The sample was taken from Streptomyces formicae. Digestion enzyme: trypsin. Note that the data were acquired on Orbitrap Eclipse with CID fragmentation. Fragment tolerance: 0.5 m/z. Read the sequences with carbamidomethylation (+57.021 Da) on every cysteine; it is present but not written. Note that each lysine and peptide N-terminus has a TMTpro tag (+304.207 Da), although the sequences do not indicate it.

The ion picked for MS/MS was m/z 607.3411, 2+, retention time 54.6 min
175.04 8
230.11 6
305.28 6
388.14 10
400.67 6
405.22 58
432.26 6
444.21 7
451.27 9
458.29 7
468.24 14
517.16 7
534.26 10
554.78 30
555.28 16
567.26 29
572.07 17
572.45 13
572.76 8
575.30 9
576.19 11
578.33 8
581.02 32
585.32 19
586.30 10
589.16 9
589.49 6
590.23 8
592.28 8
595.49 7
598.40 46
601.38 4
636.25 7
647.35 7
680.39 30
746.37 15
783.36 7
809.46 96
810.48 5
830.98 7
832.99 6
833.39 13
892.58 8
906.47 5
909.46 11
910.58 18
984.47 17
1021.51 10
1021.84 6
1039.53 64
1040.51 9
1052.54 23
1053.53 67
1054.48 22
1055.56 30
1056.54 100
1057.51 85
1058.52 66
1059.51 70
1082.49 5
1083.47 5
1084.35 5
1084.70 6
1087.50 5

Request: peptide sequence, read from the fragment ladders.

The precursor has m/z 607.3411 and charge 2+, which gives a neutral mass of 1212.668 Da.

Here is the y series, read from the C-terminus and starting from water plus a proton (19.018):
y1 175.04: +156.02 = R
y3 405.22: +230.18 = tentatively D + D, or E + T, or M + V, order unknown
y4 534.26: +129.04 = E
y5 647.35: +113.09 = L/I
y6 746.37: +99.02 = V
The whole peptide (MH+) lies 467.30 above the last y ion, matching Y with the terminal +304.21

b ions in order from the N-terminus, measured from a proton (1.007):
b1 468.24: +467.23 = Y with the terminal +304.21
b2 567.26: +99.02 = V
b3 680.39: +113.13 = L/I
b4 809.46: +129.07 = E
b5 910.58: +101.12 = T
b6 1039.53: +128.95 = E
Interval from the last b ion to the full peptide (MH+ less H2O): 156.13 = R

The peptide comes out as YVIETER, calculated mass 1212.667 Da. The steps do not tell L from I, so the letters chosen there are not shown by the ladders.

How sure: 99%
Fragment assignments: 175.04 (y_1), 405.22 (y_3), 534.26 (y_4), 647.35 (y_5), 746.37 (y_6), 468.24 (b_1), 567.26 (b_2), 680.39 (b_3), 809.46 (b_4), 910.58 (b_5), 1039.53 (b_6), 388.14 (y_3-17), 517.16 (y_4-17), 892.58 (b_5-18), 1021.51 (b_6-18), 598.40 (precursor-18^2+), 810.48 (b_4 iso1), 1040.51 (b_6 iso1)